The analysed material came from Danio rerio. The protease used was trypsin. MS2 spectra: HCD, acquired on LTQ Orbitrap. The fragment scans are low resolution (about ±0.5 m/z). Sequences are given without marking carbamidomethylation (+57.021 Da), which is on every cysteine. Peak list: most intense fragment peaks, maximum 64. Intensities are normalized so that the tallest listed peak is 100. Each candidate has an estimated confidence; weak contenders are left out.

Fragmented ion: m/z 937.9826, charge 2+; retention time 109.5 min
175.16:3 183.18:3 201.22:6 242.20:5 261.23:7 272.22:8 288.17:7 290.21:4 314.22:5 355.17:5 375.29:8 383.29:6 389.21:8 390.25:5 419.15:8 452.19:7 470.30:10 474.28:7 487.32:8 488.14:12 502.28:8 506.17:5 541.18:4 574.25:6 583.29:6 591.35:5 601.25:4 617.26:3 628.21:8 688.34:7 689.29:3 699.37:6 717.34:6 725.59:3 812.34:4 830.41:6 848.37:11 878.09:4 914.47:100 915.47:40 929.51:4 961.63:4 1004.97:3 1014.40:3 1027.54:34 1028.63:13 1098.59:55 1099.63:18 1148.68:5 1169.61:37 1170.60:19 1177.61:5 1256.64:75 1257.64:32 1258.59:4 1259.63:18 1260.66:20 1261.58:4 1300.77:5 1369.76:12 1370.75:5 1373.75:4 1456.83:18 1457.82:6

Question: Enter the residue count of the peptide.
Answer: Peptide length = 18 residues.

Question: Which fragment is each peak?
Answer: {"y1": 175.16, "y3": 375.29, "y5": 617.26, "y8": 914.47, "y9": 1027.54, "y10": 1098.59, "y11": 1169.61, "y12": 1256.64, "y13": 1369.76, "y14": 1456.83, "b3": 290.21, "b4": 419.15, "b5": 506.17, "b9": 848.37, "b13": 1258.59, "y4-NH3": 487.32, "b3-H2O": 272.22, "b5-H2O": 488.14, "b6-H2O": 601.25, "b9-H2O": 830.41, "a6": 591.35, "y8 iso1": 915.47, "y9 iso1": 1028.63, "y10 iso1": 1099.63, "y11 iso1": 1170.60, "y12 iso1": 1257.64, "y13 iso1": 1370.75, "y14 iso1": 1457.82}

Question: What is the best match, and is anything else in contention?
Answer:
* MSAESLSAALPEALEISR (almost certain)

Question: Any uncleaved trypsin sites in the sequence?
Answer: No missed cleavages.

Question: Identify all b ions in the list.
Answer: b3, b4, b5, b9 and b13.

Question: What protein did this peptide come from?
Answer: Apolipoprotein Bb, tandem duplicate 1 isoform X1 (apobb.1, A0A8M2B7H0), residues 340 to 357.